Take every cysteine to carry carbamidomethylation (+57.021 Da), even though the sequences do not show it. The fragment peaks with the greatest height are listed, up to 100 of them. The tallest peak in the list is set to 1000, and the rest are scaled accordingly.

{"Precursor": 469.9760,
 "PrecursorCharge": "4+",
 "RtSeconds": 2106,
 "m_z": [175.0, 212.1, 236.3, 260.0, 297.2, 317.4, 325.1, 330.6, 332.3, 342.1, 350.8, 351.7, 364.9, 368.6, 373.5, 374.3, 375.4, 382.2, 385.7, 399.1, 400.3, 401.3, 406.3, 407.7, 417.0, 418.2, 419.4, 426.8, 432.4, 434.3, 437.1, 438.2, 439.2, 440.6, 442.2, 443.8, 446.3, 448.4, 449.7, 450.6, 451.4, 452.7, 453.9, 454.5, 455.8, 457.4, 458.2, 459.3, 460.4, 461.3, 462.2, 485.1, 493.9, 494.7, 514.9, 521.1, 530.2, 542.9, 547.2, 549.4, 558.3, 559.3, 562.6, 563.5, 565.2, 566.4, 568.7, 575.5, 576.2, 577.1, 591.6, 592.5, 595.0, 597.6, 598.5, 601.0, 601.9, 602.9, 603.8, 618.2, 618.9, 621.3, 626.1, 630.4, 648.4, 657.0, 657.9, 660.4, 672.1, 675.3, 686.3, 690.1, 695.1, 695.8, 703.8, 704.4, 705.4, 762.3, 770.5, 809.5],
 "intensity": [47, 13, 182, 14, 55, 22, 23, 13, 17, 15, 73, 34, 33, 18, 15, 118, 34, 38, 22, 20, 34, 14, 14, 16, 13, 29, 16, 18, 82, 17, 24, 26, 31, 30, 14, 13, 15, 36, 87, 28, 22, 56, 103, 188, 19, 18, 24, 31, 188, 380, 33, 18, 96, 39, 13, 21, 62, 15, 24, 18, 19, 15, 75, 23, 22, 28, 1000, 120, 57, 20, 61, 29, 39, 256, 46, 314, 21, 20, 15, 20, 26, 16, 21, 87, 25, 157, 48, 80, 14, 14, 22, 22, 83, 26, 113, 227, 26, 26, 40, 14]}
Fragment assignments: y15 3+ at 568.7, y16 3+ at 597.6, y5 2+ at 236.3, y12 2+ at 657.0, y11 2+ at 575.5, y4 at 374.3, b12 2+ at 703.8, y10 2+ at 493.9, b11 2+ at 630.4, b12-H2O 2+ at 695.1, b2 at 175.0, y4 iso1 at 375.4, b4 at 418.2, y8 at 762.3, y3 at 317.4, b5 at 565.2
Sequence: SSDKM[Oxidation]YYSHSGFPGGIK - high
Modifications: oxidation on M5 | Molecular formula: C83H121N21O27S | Calculated monoisotopic mass: 1875.8461 Da | Precursor error: +15.3 ppm | Bond coverage: 11 of 16 | Measured neutral mass: 1875.875 Da | Order not fixed by the main ion series: D3-K4, S8-H9, S10-G11, G15-K17

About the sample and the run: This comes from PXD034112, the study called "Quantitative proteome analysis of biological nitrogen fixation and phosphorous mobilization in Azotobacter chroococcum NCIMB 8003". Experimental condition: organism: Azotobacter chroococcum; strain: NCIMB 8003; material: cells. Protease used: trypsin. Peptides were fragmented with CID and the spectra were recorded on Orbitrap Fusion. Fragment tolerance: 0.5 m/z.